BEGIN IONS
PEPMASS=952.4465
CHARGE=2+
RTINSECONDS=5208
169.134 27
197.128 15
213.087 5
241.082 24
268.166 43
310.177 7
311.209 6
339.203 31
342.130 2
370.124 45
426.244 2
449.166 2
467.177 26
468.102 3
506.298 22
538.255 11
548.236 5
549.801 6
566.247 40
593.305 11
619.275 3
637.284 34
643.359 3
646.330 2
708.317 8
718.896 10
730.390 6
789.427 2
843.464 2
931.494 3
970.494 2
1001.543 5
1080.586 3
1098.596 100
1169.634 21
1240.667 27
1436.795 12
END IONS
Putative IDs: {"[Acetyl]-S[Phospho]EEPVAAPGTISHPVYK": 0.99}
Modified residues: acetylation on the N-terminus and phosphorylation on S1
Formula: C82H127N20O30P
Calculated monoisotopic mass: 1902.8765 Da
Share of listed intensity explained: 92%
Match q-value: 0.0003
Organism: Caenorhabditis elegans
Order not shown by the fragments: S1-E3, P4-V5, G9-I11, P14-V15, Y16-K17
Peak labels: y2 +YK = 310.177; y4 +PV = 506.298; y5 +H = 643.359; y6 +S = 730.390; y9 +GTI = 1001.543; y10 +P = 1098.596; y10(2+) = 549.801; y11 +A = 1169.634; y12 +A = 1240.667; y14 +PV = 1436.795; y14(2+) = 718.896; b3 +[Acetyl]-S[Phospho]EE = 468.102; y10-H2O = 1080.586; b2-H3PO4 = 241.082; b3-H3PO4 = 370.124; b4-H3PO4 = 467.177; b5-H3PO4 = 566.247; b6-H3PO4 = 637.284; b7-H3PO4 = 708.317; int PV-CO = 169.134; int PV = 197.128; int PVA = 268.166; int PVAA = 339.203; int PGTISH = 593.305

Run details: The biological source of the sample is Caenorhabditis elegans. Proteins were cut into peptides with trypsin. Recorded with HCD fragmentation (instrument: Q Exactive HF).